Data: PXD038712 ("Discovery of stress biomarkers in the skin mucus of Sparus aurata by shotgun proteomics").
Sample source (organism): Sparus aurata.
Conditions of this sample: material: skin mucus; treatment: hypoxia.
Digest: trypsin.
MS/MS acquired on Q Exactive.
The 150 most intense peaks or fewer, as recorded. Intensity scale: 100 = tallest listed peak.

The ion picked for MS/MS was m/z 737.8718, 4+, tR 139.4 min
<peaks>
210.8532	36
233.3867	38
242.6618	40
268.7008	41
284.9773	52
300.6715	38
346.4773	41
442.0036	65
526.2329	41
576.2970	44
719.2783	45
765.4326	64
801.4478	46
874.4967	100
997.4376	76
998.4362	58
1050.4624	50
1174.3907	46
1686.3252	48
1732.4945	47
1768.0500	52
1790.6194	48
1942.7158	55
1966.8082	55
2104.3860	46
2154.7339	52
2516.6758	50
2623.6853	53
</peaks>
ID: TSPSSRDYSGFYATIAELQGKIQEATK
ID confidence: weak, 60%
Ion assignments: y5 = 576.2970, y8 = 874.4967, y14++ = 765.4326